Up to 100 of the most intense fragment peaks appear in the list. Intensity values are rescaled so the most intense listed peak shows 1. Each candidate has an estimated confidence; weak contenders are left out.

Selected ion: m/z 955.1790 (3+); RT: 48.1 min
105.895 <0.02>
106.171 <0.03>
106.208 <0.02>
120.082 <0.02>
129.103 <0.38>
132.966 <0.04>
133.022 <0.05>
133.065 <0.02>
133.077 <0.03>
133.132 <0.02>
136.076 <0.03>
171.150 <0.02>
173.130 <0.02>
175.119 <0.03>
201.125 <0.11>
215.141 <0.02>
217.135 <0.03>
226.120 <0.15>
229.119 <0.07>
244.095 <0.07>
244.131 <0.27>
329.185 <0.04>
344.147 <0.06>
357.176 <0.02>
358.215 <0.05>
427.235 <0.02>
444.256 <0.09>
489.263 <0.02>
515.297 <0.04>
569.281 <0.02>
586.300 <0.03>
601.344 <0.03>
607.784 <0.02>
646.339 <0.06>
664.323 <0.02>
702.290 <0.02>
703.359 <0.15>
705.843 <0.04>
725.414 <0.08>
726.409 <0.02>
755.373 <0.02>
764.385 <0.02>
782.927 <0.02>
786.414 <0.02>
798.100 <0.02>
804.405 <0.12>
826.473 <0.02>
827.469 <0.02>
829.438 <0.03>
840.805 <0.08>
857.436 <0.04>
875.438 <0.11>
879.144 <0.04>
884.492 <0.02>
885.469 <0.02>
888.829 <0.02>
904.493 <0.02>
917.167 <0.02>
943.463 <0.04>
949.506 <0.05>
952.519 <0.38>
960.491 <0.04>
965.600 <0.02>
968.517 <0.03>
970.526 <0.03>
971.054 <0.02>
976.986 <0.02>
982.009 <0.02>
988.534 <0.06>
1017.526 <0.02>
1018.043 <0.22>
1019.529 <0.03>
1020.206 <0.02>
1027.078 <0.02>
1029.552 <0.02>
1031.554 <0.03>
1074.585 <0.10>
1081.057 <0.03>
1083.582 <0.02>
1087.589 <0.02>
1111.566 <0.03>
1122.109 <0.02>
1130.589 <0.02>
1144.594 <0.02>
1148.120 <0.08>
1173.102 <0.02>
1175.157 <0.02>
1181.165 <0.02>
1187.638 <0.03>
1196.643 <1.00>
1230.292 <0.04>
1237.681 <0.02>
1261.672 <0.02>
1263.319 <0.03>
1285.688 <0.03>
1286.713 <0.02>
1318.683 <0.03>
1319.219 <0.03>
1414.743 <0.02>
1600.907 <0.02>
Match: DIDKPFLMPIEDVFSITGRGTVVTGR
Estimated probability: 90%
Lower-ranked matches: none in contention
Modifications: none
Backbone bonds with an ion: 10 of 25
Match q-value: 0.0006
Protein: Elongation factor Tu (tuf, A0A1M6M036)
Assignments: 175.119 -> y1 | 725.414 -> y14(2+) | 782.927 -> y15(2+) | 952.519 -> y18(2+) | 1018.043 -> y19(2+) | 1074.585 -> y20(2+) | 1148.120 -> y21(2+) | 1196.643 -> y22(2+) | 879.144 -> y24(3+) | 229.119 -> b2 | 344.147 -> b3 | 960.491 -> b8 | 1187.638 -> y22-18(2+) | 943.463 -> b8-17 | 201.125 -> a2 | 949.506 -> precursor-17(3+) | 215.141 -> internal IT | 244.131 -> internal DK | 358.215 -> internal PFL | 120.082 -> imm F

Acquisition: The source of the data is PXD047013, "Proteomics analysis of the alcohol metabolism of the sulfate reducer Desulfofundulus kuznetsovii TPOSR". The sample was prepared from Desulfofundulus sp. TPOSR. Sample details: strain: TPOSR (DSM 110707); genome: GCF_011393055.1; material: cells; treatment: lactate (20 mM) as electron donor; time: mid-exponential phase. enzyme=trypsin. MS/MS on Orbitrap Exploris 480, fragmentation by HCD.